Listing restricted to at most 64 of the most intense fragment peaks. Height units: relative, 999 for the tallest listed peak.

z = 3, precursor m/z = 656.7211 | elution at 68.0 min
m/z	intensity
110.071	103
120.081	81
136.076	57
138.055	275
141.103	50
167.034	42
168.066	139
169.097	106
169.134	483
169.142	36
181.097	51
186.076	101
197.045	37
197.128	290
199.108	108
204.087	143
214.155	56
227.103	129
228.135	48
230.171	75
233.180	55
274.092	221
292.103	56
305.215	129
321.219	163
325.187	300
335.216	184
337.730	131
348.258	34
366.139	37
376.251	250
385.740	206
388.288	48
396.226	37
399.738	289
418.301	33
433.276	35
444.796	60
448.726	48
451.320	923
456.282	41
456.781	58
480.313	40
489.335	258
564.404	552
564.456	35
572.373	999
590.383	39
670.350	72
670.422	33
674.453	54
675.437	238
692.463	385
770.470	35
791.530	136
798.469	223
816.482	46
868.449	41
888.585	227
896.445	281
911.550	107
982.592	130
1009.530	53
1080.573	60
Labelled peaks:
451.320,y1 +K[+304.2071]
564.404,y2 +I
692.463,y3 +Q
791.530,y4 +V
888.585,y5 +P
444.796,y5++
480.313,y6++ +A
376.251,b1 +[+304.2071]-A
489.335,b2 +L
670.350,b3 +T[+79.9663]
896.445,b5 +PE
1009.530,b6 +L
1080.573,b7 +A
674.453,y3-H2O
675.437,y3-NH3
572.373,b3-H3PO4
798.469,b5-H3PO4
911.550,b6-H3PO4
982.592,b7-H3PO4
348.258,a1
868.449,a5
141.103,AP-CO internal
169.097,AP internal
169.134,PV-CO internal
197.128,PV internal
199.108,PE-CO internal
227.103,PE internal
228.135,VQ internal
325.187,PVQ internal
396.226,APVQ internal
305.215,whole tag
Potential peptides:
- [+304.2071]-ALT[+79.9663]PELAPVQIK[+304.2071] (very strong)
Mods: a TMTpro tag on the N-terminus, phosphorylation on T3 and a TMTpro tag on K12 | Bond coverage: 10 of 11 | Organism: Homo sapiens | Measured neutral mass: 1967.141 Da | Residues the ladder does not order: P4-E5

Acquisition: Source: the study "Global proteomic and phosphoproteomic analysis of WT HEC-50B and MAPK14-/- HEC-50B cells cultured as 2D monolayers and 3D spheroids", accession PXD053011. The origin of the sample is Homo sapiens. Recorded for this sample: strain: HEC-50B; material: cells; time: 12 days culture; extract: phosphopeptides (Fe-NTA enrichment); mixed conditions: wild type and MAPK14 knockout, 2D monolayer and 3D spheroid; fraction: 2. Protease: trypsin. MS2 spectra: HCD, acquired on Orbitrap Exploris 480.